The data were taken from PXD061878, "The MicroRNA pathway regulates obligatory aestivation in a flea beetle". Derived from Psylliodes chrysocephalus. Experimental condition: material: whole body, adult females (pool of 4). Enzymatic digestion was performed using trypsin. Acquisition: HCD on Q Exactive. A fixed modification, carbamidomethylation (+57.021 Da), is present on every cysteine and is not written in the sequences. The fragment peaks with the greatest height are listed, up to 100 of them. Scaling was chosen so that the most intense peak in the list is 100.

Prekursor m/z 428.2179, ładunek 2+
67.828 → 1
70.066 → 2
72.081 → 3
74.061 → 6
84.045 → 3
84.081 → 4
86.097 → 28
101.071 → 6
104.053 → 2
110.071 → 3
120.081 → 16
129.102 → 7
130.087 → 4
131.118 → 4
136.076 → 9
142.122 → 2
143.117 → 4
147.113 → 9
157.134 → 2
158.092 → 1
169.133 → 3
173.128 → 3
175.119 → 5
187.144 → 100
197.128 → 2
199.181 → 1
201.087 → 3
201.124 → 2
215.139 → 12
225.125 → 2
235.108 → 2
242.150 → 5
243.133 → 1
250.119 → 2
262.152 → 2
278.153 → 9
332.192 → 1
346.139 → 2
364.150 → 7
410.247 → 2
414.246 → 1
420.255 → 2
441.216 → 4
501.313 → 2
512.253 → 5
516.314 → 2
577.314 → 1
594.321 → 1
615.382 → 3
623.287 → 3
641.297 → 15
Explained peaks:
- 147.113: y1
- 278.153: y2
- 441.216: y3
- 512.253: y4
- 641.297: y5
- 215.139: b2
- 129.102: y1-H2O
- 130.087: y1-NH3
- 623.287: y5-H2O
- 197.128: b2-H2O
- 74.061: a1
- 187.144: a2
- 201.087: EA internal
- 225.125: IE-H2O internal
- 235.108: AY internal
- 243.133: IE internal
- 346.139: EAY-H2O internal
- 364.150: EAY internal
- 84.045: immonium E-H2O
- 84.081: immonium K-NH3
- 86.097: immonium L/I
- 104.053: immonium M
- 136.076: immonium Y
Putative peptide: TIEAYMK, 99%
Modified residues: none | Calculated monoisotopic mass: 854.4208 Da | Intensity explained: 74% | Cleavages seen: 5 of 6 | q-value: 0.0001 | Source protein: Trehalase (PSYICH_LOCUS11942, A0A9P0D8G7) | Species: Psylliodes chrysocephalus | Order not shown by the fragments: T1-I2